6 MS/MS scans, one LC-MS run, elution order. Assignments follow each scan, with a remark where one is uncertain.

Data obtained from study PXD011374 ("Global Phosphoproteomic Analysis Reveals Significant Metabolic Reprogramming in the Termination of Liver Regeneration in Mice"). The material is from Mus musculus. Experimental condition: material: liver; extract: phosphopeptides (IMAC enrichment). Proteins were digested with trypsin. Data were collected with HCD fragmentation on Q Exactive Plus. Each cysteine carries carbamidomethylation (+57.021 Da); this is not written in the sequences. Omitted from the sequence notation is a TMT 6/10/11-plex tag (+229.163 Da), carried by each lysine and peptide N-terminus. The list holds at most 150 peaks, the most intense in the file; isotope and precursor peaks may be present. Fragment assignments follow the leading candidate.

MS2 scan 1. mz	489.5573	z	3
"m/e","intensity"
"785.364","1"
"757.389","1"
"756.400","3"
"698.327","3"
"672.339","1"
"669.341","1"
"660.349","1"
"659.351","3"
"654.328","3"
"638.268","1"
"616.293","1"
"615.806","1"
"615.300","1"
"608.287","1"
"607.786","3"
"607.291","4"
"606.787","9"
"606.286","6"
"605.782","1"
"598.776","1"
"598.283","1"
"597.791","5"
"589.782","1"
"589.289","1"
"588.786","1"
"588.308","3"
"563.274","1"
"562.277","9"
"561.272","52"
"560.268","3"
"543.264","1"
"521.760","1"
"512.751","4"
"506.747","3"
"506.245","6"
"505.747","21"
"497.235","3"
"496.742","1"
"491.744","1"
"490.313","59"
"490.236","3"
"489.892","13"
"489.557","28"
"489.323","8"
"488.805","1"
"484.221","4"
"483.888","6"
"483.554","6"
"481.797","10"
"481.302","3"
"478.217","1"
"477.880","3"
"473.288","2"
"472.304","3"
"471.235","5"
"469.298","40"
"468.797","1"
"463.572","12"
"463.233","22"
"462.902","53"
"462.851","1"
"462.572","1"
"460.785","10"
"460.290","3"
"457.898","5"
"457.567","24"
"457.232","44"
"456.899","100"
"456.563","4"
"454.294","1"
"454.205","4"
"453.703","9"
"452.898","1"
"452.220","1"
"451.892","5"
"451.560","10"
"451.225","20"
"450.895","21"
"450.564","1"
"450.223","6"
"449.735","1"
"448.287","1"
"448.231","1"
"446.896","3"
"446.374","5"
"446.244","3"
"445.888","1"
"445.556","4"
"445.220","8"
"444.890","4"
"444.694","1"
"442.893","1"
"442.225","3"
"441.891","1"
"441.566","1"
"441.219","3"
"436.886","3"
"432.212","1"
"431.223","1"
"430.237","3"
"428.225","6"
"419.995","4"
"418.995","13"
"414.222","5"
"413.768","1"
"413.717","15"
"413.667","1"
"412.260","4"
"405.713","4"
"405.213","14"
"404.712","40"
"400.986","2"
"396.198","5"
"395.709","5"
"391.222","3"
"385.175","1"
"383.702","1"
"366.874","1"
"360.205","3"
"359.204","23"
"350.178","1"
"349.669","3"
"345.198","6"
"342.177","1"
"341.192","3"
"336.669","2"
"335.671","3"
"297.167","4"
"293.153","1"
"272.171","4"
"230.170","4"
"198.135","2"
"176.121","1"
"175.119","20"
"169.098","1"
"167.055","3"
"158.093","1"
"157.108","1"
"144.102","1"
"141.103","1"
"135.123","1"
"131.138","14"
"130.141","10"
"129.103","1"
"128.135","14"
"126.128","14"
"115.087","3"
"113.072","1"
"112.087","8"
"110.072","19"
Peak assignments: 110.072 imm H, 112.087 imm R-NH3, 126.128 tag reporter, 128.135 tag reporter, 130.141 tag reporter, 131.138 tag reporter, 157.108 y1-H2O, 158.093 y1-NH3, 175.119 y1, 176.121 y1 isotope, 230.170 cleaved tag, 341.192 y3-H2O, 342.177 y3-NH3, 345.198 b1, 349.669 b4^2+, 359.204 y3, 360.205 y3 isotope, 385.175 y6^2+, 404.712 y7-H3PO4^2+, 405.213 y7-H3PO4^2+ isotope, 405.713 y7-H3PO4^2+ 2nd isotope, 428.225 y4-H3PO4, 444.694 y7-H2O^2+, 446.244 b2, 453.703 y7^2+, 454.205 y7^2+ isotope, 456.899 p-H3PO4^3+, 457.232 p-H3PO4^3+ isotope, 457.567 p-H3PO4^3+ 2nd isotope, 457.898 p-H3PO4^3+ 3rd isotope, 471.235 b6^2+, 483.554 p-H2O^3+, 483.888 p-H2O^3+ isotope, 484.221 p-H2O^3+ 2nd isotope, 489.557 p^3+, 489.892 p^3+ isotope, 505.747 b7-H3PO4^2+, 506.245 b7-H3PO4^2+ isotope, 506.747 b7-H3PO4^2+ 2nd isotope, 512.751 y9-H3PO4^2+, 543.264 b3-H2O, 561.272 b3, 562.277 b3 isotope, 597.791 b9-H3PO4^2+, 638.268 b9-NH3^2+, 698.327 b4, 785.364 b5
Top candidate: DTDHSRS[+79.9663]PSR
Chance of being right: 99%

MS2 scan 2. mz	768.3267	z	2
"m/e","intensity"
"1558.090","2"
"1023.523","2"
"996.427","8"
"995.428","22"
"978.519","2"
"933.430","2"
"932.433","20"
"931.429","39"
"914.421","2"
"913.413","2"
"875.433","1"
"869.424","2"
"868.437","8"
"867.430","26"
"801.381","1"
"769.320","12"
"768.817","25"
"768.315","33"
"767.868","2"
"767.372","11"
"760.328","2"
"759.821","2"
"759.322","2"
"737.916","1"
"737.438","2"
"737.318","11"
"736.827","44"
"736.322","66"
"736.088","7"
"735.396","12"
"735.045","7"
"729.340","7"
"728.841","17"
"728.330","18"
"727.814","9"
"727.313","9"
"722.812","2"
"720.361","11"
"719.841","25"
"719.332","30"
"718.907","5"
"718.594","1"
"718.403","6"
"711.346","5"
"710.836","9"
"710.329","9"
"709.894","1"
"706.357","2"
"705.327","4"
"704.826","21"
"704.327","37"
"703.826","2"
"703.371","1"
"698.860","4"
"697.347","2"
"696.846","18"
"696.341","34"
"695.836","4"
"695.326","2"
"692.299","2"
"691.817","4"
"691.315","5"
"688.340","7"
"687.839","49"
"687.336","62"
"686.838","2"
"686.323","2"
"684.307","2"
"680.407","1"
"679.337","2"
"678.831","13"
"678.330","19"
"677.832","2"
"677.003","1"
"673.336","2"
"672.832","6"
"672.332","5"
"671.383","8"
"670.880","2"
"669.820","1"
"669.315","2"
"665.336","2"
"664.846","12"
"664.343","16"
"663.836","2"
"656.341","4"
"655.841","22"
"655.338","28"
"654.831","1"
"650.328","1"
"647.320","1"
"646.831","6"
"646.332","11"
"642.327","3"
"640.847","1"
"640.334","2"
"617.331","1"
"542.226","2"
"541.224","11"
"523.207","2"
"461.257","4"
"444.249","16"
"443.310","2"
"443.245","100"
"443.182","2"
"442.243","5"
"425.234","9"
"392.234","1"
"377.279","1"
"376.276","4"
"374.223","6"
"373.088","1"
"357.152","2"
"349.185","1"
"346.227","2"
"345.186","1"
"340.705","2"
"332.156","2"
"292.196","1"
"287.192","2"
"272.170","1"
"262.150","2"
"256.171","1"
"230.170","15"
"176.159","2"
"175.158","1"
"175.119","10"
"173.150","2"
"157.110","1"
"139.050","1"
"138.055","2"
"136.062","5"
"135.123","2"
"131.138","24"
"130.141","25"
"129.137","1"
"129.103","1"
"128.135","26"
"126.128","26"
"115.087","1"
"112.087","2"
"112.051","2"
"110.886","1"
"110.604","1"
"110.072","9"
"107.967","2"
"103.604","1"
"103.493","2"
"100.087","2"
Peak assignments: 112.087 imm R-NH3, 126.128 tag reporter, 128.135 tag reporter, 129.137 tag reporter, 130.141 tag reporter, 131.138 tag reporter, 157.110 y1-H2O, 175.119 y1, 230.170 cleaved tag, 262.150 y2, 287.192 b1, 332.156 y3-NH3, 346.227 a2, 349.185 y3, 374.223 b2, 443.245 b3-H3PO4, 444.249 b3-H3PO4 isotope, 523.207 b3-H2O, 541.224 b3, 542.226 b3 isotope, 719.332 p-H3PO4^2+, 736.322 p-CH4SO^2+, 736.827 p-CH4SO^2+ isotope, 759.322 p-H2O^2+, 759.821 p-H2O^2+ isotope, 760.328 p-H2O^2+ 2nd isotope, 931.429 y9-CH4SO, 932.433 y9-CH4SO isotope, 933.430 y9-CH4SO 2nd isotope, 995.428 y9, 996.427 y9 isotope
Top candidate: GSS[+79.9663]PPSAM[+15.9949]M[+15.9949]SSR
Chance of being right: 98%

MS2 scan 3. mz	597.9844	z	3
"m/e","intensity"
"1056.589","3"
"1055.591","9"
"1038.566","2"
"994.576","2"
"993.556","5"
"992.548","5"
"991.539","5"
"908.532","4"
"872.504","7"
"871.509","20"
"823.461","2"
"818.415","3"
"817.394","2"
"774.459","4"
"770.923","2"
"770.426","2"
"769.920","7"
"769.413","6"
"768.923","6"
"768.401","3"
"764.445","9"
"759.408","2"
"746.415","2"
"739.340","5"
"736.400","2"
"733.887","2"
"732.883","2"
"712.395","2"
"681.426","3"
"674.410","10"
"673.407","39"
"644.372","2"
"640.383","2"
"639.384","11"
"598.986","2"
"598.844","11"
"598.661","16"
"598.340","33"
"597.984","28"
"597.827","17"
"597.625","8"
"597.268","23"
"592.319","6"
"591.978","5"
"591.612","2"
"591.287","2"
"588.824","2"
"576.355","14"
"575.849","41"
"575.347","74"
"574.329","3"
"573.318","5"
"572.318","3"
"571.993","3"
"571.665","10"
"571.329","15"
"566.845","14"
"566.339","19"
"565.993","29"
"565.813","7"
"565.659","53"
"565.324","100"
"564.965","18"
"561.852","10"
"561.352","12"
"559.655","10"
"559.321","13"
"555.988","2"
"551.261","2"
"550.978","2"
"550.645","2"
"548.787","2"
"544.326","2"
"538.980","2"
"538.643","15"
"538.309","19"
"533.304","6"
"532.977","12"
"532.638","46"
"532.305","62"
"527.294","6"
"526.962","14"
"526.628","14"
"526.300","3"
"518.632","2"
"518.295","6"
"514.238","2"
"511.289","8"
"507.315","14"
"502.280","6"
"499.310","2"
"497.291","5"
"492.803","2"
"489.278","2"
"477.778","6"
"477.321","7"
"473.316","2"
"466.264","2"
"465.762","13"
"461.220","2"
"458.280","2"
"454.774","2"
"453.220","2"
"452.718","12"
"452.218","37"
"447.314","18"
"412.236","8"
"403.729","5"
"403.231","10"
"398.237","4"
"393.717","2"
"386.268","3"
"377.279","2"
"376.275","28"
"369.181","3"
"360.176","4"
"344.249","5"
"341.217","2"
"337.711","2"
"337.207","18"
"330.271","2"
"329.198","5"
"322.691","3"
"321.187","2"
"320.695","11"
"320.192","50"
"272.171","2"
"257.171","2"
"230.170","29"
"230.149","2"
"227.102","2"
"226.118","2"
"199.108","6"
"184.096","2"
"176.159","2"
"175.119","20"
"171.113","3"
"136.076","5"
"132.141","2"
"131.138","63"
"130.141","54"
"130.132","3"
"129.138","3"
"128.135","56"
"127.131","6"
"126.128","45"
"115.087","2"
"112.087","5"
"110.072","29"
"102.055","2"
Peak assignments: 102.055 imm E, 112.087 imm R-NH3, 126.128 tag reporter, 127.131 tag reporter, 128.135 tag reporter, 129.138 tag reporter, 130.132 tag reporter, 130.141 tag reporter, 131.138 tag reporter, 132.141 tag reporter isotope, 171.113 int PT-CO, 199.108 int PT, 227.102 int PE, 230.170 cleaved tag, 320.192 b4-H3PO4^2+, 320.695 b4-H3PO4^2+ isotope, 337.207 y4^2+, 337.711 y4^2+ isotope, 360.176 b4-H2O^2+, 369.181 b4^2+, 376.275 y1, 377.279 y1 isotope, 386.268 b1, 412.236 b6-H3PO4^2+, 447.314 y2, 452.218 b6-H2O^2+, 452.718 b6-H2O^2+ isotope, 453.220 b6-H2O^2+ 2nd isotope, 461.220 b6^2+, 511.289 b8-H3PO4^2+, 565.324 p-H3PO4^3+, 565.659 p-H3PO4^3+ isotope, 565.993 p-H3PO4^3+ 2nd isotope, 591.978 p-H2O^3+, 597.984 p^3+, 673.407 y4, 674.410 y4 isotope, 774.459 y5, 823.461 b6-H3PO4, 871.509 y6, 1038.566 y8-NH3, 1055.591 y8, 1056.589 y8 isotope
Top candidate: RSPS[+79.9663]PSPTPEAK
Chance of being right: 85%
Other candidates: RS[+79.9663]PSPSPTPEAK (15%)
Same sequence; the site is what is uncertain.

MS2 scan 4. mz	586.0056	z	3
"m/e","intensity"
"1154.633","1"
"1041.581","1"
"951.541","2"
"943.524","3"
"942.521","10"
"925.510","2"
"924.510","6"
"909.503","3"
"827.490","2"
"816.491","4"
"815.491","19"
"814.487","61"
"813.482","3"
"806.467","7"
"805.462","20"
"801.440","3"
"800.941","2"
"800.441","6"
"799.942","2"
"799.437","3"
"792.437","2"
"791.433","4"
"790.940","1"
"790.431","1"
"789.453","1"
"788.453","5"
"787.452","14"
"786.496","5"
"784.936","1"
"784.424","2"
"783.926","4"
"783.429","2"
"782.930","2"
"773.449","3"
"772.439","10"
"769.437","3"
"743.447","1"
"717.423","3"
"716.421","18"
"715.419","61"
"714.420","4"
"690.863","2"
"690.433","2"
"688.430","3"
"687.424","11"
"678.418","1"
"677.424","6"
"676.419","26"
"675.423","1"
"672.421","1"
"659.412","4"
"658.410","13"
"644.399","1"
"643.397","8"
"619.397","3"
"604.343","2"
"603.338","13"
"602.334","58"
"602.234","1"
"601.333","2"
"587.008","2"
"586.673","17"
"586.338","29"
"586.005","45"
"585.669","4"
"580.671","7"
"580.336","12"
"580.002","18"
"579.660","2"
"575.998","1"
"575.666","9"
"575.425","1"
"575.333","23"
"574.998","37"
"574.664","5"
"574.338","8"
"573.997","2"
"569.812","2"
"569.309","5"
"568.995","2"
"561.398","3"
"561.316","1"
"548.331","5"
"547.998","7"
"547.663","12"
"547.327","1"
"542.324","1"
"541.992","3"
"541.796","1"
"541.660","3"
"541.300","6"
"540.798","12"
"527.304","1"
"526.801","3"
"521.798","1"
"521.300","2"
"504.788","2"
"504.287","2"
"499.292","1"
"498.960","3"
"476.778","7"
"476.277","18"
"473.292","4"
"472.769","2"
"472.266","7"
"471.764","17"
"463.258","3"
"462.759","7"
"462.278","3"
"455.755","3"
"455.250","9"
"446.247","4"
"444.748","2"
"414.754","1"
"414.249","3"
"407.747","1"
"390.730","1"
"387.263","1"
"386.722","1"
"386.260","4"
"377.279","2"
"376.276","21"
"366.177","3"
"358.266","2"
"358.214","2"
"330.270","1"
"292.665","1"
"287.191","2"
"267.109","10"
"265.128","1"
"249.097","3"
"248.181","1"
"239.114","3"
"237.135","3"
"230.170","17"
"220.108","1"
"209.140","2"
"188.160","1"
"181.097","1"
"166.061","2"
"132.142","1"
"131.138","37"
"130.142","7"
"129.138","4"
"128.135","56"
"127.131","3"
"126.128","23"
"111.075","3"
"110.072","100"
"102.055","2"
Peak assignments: 102.055 imm E, 126.128 tag reporter, 127.131 tag reporter, 128.135 tag reporter, 129.138 tag reporter, 130.142 tag reporter, 131.138 tag reporter, 132.142 tag reporter isotope, 292.665 y5-H2O^2+, 358.214 y6^2+, 407.747 b4^2+, 521.300 b6^2+, 521.798 b6^2+ isotope, 527.304 int WLQV, 580.002 p-H2O^3+, 580.336 p-H2O^3+ isotope, 580.671 p-H2O^3+ 2nd isotope, 602.334 y5, 603.338 y5 isotope, 604.343 y5 2nd isotope, 715.419 y6, 716.421 y6 isotope, 717.423 y6 2nd isotope, 782.930 b11-NH3^2+, 783.429 b11-NH3^2+ isotope, 786.496 a4, 814.487 b4, 815.491 b4 isotope, 816.491 b4 2nd isotope
Top candidate: ERWLQVLGELQR
Chance of being right: 60%
Other candidates: something else (40%)

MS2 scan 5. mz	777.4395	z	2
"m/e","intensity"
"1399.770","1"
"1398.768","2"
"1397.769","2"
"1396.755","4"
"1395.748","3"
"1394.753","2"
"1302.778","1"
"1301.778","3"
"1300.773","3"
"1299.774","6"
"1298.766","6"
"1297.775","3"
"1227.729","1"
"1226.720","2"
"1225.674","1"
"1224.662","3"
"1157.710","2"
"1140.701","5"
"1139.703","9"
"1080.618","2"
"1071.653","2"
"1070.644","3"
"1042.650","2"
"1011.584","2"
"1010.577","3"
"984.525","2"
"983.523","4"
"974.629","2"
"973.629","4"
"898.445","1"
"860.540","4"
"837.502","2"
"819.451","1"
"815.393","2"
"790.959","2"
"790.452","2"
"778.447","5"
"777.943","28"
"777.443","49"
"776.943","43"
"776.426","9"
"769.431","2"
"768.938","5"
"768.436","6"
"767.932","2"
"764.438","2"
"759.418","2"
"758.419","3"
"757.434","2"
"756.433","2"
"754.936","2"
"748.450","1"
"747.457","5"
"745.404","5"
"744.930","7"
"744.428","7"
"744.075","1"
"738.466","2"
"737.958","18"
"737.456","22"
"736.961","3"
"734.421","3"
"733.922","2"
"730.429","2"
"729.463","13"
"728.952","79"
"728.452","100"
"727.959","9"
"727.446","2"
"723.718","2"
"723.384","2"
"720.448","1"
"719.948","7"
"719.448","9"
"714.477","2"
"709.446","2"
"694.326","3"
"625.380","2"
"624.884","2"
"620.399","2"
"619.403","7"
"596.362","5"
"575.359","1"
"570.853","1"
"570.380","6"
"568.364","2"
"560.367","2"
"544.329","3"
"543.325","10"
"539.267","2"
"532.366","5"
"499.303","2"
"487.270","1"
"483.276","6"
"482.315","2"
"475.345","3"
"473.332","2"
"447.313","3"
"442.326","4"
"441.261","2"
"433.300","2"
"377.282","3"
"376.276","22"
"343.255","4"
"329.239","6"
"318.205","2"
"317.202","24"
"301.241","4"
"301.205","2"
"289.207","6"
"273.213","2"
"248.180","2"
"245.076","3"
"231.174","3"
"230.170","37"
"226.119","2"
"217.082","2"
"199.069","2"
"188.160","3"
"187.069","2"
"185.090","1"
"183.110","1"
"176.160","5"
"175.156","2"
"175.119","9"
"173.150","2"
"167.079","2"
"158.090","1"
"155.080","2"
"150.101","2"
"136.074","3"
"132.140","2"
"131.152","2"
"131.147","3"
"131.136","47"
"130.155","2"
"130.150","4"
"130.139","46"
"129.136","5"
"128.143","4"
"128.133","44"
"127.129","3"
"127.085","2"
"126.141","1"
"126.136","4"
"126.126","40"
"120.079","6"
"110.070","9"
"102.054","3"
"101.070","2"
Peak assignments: 101.070 imm Q, 126.126 tag reporter, 126.136 tag reporter, 127.129 tag reporter, 128.133 tag reporter, 129.136 tag reporter, 130.139 tag reporter, 131.136 tag reporter, 131.147 tag reporter, 131.152 tag reporter, 132.140 tag reporter isotope, 230.170 cleaved tag, 231.174 cleaved tag isotope, 289.207 a1, 317.202 b1, 318.205 b1 isotope, 376.276 y1, 377.282 y1 isotope, 475.345 y2, 483.276 b3-H3PO4, 532.366 y3, 596.362 b4-H3PO4, 619.403 y4, 709.446 b5-H3PO4, 728.452 p-H3PO4^2+, 728.952 p-H3PO4^2+ isotope, 730.429 y5-NH3, 747.457 y5, 768.436 p-H2O^2+, 768.938 p-H2O^2+ isotope, 777.443 p^2+, 777.943 p^2+ isotope, 778.447 p^2+ 2nd isotope, 837.502 b6-H3PO4, 860.540 y6, 973.629 y7, 974.629 y7 isotope, 1042.650 y8-H3PO4, 1080.618 b9-H3PO4, 1139.703 y9-H3PO4, 1140.701 y9-H3PO4 isotope
Top candidate: SPS[+79.9663]LLQSGVK
Chance of being right: 95%

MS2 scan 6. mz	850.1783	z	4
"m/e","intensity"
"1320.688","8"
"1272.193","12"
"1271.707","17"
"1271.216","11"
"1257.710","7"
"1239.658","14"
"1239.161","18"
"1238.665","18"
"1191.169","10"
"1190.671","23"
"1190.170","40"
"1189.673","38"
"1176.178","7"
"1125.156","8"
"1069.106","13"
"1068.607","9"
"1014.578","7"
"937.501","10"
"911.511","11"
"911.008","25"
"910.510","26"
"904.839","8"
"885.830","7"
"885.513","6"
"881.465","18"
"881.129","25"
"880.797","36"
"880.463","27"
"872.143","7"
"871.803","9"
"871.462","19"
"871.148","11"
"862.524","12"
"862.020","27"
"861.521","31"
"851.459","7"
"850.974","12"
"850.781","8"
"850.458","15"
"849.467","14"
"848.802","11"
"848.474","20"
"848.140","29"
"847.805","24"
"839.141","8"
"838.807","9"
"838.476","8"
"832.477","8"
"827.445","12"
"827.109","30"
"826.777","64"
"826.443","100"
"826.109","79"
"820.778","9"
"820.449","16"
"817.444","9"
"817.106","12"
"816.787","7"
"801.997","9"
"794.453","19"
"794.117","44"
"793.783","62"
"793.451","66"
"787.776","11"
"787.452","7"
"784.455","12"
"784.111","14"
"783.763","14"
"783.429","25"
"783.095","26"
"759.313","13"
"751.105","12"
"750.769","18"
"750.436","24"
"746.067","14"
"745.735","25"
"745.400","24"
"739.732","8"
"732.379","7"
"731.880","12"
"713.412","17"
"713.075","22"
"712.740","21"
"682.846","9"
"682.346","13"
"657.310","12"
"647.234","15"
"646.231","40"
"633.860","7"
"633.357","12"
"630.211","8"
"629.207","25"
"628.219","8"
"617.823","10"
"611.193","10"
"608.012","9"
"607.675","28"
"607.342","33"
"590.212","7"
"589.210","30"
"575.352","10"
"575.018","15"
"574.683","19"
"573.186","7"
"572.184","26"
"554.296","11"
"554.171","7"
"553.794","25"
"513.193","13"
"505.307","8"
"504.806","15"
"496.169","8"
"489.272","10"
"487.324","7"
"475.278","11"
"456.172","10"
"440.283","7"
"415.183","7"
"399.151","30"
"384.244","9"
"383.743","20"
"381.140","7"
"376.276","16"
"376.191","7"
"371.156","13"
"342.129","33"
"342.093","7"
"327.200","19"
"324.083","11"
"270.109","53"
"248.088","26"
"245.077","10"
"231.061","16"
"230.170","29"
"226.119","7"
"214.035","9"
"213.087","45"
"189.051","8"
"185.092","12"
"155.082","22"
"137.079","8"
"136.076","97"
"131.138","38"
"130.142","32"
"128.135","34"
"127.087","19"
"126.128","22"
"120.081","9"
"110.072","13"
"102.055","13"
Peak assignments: 102.055 imm E, 126.128 tag reporter, 127.087 int GP-CO, 128.135 tag reporter, 130.142 tag reporter, 131.138 tag reporter, 136.076 imm Y, 137.079 imm Y isotope, 155.082 int GP, 185.092 int PS, 213.087 int PD, 230.170 cleaved tag, 231.061 y2-NH3, 245.077 int DE, 248.088 y2, 270.109 int GPD, 327.200 b4-H3PO4^2+, 342.129 int PDE, 376.191 b4^2+, 383.743 b5-H3PO4^2+, 384.244 b5-H3PO4^2+ isotope, 399.151 int GPDE, 415.183 int PSTE, 440.283 b6-H3PO4^2+, 456.172 int PDEN, 487.324 b2, 489.272 b6^2+, 504.806 b7-H3PO4^2+, 505.307 b7-H3PO4^2+ isotope, 553.794 b7^2+, 554.296 b7^2+ isotope, 572.184 y5-NH3, 573.186 y5-NH3 isotope, 589.210 y5, 590.212 y5 isotope, 607.342 b11^3+, 607.675 b11^3+ isotope, 608.012 b11^3+ 2nd isotope, 617.823 b8^2+, 628.219 y6-H2O, 629.207 y6-NH3, 630.211 y6-NH3 isotope, 633.357 b9-H3PO4^2+, 633.860 b9-H3PO4^2+ isotope, 646.231 y6, 647.234 y6 isotope, 657.310 int PSTELE, 682.346 b9^2+, 682.846 b9^2+ isotope, 731.880 b10^2+, 732.379 b10^2+ isotope, 745.400 b15^3+, 745.735 b15^3+ isotope, 746.067 b15^3+ 2nd isotope, 759.313 y7, 783.095 b16^3+, 783.429 b16^3+ isotope, 783.763 b16^3+ 2nd isotope, 826.109 b17^3+, 826.443 b17^3+ isotope, 826.777 b17^3+ 2nd isotope, 827.109 b17^3+ 3rd isotope, 861.521 b11-H3PO4^2+, 862.020 b11-H3PO4^2+ isotope, 862.524 b11-H3PO4^2+ 2nd isotope, 880.463 b18^3+, 880.797 b18^3+ isotope, 881.129 b18^3+ 2nd isotope, 881.465 b18^3+ 3rd isotope, 910.510 b11^2+, 911.008 b11^2+ isotope, 911.511 b11^2+ 2nd isotope, 1068.607 b15-H3PO4^2+, 1069.106 b15-H3PO4^2+ isotope, 1125.156 b16-H3PO4^2+, 1189.673 b17-H3PO4^2+, 1190.170 b17-H3PO4^2+ isotope, 1190.671 b17-H3PO4^2+ 2nd isotope, 1191.169 b17-H3PO4^2+ 3rd isotope, 1238.665 b17^2+, 1239.161 b17^2+ isotope, 1239.658 b17^2+ 2nd isotope
Top candidate: RTPS[+79.9663]LLEQEVKPSTELEYLGPDEND
Chance of being right: 85%
Other candidates: RT[+79.9663]PSLLEQEVKPSTELEYLGPDEND (10%)
Same sequence; the site is what is uncertain.